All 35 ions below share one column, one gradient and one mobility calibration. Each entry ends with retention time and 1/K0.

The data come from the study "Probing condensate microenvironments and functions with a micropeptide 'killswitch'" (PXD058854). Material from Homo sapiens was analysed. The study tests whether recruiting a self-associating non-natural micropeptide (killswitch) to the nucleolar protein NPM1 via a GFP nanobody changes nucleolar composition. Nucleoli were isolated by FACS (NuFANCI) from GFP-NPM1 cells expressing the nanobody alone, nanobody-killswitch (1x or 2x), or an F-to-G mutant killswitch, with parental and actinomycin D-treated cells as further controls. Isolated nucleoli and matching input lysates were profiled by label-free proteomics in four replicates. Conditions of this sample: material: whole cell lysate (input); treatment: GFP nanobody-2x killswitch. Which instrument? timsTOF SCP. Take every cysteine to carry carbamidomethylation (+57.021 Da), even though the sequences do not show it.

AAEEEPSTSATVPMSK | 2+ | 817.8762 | 21.0 min | 1.031
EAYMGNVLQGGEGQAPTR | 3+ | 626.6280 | 30.6 min | 0.922
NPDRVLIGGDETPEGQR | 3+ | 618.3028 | 23.2 min | 0.865
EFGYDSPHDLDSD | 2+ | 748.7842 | 27.8 min | 0.998
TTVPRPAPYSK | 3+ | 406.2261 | 16.2 min | 0.774
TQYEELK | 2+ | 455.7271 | 15.4 min | 0.822
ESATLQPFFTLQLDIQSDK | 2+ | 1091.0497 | 57.7 min | 1.241
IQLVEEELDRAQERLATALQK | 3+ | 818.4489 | 49.0 min | 1.036
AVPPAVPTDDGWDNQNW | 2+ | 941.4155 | 44.2 min | 1.109
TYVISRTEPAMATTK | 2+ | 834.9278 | 23.8 min | 1.099
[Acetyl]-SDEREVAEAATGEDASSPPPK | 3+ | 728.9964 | 24.6 min | 0.979
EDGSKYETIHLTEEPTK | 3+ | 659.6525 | 24.1 min | 0.896
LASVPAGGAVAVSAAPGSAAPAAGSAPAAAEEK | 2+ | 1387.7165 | 33.4 min | 1.424
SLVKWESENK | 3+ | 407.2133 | 21.0 min | 0.734
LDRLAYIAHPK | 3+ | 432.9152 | 21.8 min | 0.741
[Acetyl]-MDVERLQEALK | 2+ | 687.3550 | 44.6 min | 1.013
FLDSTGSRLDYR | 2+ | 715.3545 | 26.3 min | 1.031
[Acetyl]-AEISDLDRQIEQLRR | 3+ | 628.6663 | 44.6 min | 0.845
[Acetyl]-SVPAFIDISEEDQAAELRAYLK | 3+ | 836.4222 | 59.7 min | 1.072
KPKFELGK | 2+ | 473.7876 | 14.8 min | 0.811
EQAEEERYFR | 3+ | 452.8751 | 18.0 min | 0.779
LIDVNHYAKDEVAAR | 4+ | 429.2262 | 25.5 min | 0.803
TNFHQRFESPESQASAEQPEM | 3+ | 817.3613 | 26.7 min | 0.949
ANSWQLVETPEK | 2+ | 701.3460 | 32.6 min | 0.959
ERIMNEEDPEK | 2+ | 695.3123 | 14.4 min | 0.950
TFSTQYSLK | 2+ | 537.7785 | 25.9 min | 0.857
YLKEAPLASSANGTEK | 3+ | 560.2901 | 16.8 min | 0.819
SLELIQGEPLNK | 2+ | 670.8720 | 36.6 min | 0.967
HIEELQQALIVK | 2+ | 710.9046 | 34.5 min | 1.006
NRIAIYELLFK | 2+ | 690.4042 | 49.7 min | 0.956
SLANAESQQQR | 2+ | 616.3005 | 11.8 min | 0.897
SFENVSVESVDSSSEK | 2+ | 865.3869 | 28.1 min | 1.074
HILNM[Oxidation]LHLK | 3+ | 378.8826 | 11.4 min | 0.705
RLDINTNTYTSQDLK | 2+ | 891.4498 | 27.8 min | 1.111
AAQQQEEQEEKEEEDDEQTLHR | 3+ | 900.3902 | 15.7 min | 1.068